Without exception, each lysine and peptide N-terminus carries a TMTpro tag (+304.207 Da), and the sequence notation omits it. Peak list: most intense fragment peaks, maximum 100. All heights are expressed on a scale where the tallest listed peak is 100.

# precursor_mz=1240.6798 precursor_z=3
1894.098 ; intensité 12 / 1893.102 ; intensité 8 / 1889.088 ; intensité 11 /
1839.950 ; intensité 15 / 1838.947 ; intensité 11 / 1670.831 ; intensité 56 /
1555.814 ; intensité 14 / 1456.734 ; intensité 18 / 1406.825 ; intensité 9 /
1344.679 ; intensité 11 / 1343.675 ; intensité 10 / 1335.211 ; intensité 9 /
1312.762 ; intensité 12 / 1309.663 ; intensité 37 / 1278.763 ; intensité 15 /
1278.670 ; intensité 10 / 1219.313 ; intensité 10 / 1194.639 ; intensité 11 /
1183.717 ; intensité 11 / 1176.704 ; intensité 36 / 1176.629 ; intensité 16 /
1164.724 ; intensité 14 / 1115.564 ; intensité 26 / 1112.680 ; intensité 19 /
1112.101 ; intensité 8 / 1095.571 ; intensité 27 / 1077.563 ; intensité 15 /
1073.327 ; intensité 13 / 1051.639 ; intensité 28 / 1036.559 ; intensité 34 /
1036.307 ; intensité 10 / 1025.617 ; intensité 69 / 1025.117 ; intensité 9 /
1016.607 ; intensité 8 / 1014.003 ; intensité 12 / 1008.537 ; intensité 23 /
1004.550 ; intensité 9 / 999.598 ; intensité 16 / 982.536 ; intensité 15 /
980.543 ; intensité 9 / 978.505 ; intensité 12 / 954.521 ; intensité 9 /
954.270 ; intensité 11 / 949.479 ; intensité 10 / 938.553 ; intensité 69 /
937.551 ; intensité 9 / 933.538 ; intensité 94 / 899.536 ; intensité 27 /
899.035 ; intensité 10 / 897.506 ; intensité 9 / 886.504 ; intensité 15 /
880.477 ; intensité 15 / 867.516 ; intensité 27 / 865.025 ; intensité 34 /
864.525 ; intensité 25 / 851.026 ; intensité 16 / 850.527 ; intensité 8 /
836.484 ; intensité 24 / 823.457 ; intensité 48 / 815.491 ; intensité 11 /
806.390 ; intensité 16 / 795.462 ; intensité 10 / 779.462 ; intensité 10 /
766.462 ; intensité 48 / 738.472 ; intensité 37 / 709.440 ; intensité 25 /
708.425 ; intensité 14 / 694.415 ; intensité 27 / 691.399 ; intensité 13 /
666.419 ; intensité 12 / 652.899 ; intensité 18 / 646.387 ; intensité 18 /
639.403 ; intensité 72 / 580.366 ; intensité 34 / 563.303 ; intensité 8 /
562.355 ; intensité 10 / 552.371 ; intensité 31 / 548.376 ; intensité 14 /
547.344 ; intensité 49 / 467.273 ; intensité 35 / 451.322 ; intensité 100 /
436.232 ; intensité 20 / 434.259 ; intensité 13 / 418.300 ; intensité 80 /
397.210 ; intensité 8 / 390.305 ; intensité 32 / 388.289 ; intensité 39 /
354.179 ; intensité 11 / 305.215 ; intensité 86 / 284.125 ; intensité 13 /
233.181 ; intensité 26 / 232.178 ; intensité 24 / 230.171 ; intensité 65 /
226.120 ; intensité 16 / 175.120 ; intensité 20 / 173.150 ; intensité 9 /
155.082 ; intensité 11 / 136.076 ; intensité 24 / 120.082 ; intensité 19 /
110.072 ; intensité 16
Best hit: IEFEGQSVDFVDPNKQNLIAEVSTK
Match probability: 90%
PTMs: only the fixed ones
Theoretical neutral mass: 3719.0239 Da
Mass error: -1.7 ppm
Explained intensity: 49%
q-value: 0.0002
Residues whose order the peaks leave open: P13-K15
Ions assigned: immonium F = 120.08, tag ion = 305.22, a1 = 390.31, b1 = 418.30, y5++ = 434.26, y1 = 451.32, b2 = 547.34, y2 = 552.37, y3 = 639.40, a3 = 666.42, b3 = 694.42, y4 = 738.47, a4 = 795.46, b4 = 823.46, y5 = 867.52, b5 = 880.48, y6 = 938.55, a6 = 980.54, internal PNKQNL = 999.60, b6 = 1008.54, y13-H2O++ = 1016.61, y13++ = 1025.62, y7 = 1051.64, b7-H2O = 1077.56, b7 = 1095.57, y8 = 1164.72, b8-H2O = 1176.63, b8 = 1194.64, b17++ = 1278.67, y9 = 1278.76, b9 = 1309.66, b18++ = 1335.21, y10 = 1406.83, b10 = 1456.73, b11 = 1555.81, b12 = 1670.83

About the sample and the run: Material from Mus musculus was analysed. Liver fractions run on short gels, in-gel trypsin digestion, TMT 18-plex labelling, pooled, basic pH reverse-phase offline fractionation, nano C18 acidic LC-MS/MS (90 min) in data-dependent HCD mode. Sample conditions: run type: fraction series; material: liver; fraction: 48. Digest: trypsin. Note that the data were acquired on Orbitrap Exploris 480 with HCD fragmentation.